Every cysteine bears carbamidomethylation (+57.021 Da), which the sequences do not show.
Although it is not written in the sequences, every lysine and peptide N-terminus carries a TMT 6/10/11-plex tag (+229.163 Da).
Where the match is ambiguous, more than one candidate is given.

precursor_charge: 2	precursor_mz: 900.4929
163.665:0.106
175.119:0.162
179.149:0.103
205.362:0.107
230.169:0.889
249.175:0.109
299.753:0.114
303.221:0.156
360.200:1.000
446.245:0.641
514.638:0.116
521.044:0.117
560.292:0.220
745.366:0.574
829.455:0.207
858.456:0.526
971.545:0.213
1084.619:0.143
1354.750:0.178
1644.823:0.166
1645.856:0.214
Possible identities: {"TDNANILLQIDNAR": "99%"}
PTMs: only the fixed ones
Chemical formula: C73[13C]4H131N22[15N]O26
Monoisotopic mass: 1798.9740 Da
Mass error: -1.5 ppm
Cleavages seen: 8 of 13
Source protein: Keratin, type I cytoskeletal 10 (KRT10, P13645)
Location: 215-228
Precursor neutral mass: 1798.971 Da
Termini: one end was not made by the enzyme
Peak annotations:
163.665:0.106 <none>
175.119:0.162 <y1+>
179.149:0.103 <none>
205.362:0.107 <none>
230.169:0.889 <intact tag>
249.175:0.109 <none>
299.753:0.114 <none>
303.221:0.156 <a1+>
360.200:1.000 <y3+>
446.245:0.641 <b2+>
514.638:0.116 <none>
521.044:0.117 <none>
560.292:0.220 <b3+>
745.366:0.574 <b5+>
829.455:0.207 <y7+>
858.456:0.526 <b6+>
971.545:0.213 <b7+>
1084.619:0.143 <b8+>
1354.750:0.178 <y12+>
1644.823:0.166 <none>
1645.856:0.214 <none>

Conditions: Sample source (organism): Homo sapiens. Recorded for this sample: material: lysate mix of HEK293, K-562, HepG2 cells and placenta; method: kinobeads pull-down, TMT labelled. The protease used was trypsin.